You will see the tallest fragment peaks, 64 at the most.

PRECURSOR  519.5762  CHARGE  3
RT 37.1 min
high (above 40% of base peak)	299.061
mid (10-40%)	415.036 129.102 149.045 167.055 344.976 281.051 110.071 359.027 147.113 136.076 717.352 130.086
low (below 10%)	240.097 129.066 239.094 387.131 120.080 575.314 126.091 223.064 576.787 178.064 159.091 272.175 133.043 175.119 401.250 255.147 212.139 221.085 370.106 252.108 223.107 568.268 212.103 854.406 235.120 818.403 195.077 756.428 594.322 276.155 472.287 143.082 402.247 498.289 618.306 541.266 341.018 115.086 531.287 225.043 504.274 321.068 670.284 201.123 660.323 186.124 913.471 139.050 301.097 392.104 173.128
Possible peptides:
- EQM(+15.99)ALNHGEEQVR, probable, 90%
Modifications: oxidation on M3; Precursor mass error: +1.2 ppm; Bond coverage: 8 of 12; Source protein: Bisphosphoglycerate mutase (BPGM, P07738); Protein positions: 101-113; Taxon: Homo sapiens; Neutral mass: 1555.707 Da
Fragment matches: immonium H 110.071 | y1 175.119 | b2-18 240.097 | b3-18 387.131 | y3 402.247 | y4 531.287 | y9(2+) 541.266 | y10-17(2+) 568.268 | y10(2+) 576.787 | y5 660.323 | y6 717.352 | y7 854.406

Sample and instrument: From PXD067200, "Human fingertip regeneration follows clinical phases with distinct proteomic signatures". The specimen is from Homo sapiens. Sample conditions: material: wound fluid; clinical group: fingertip amputation wound; treatment: silicone finger cap. Digestion enzyme: trypsin. Spectra from Q Exactive HF.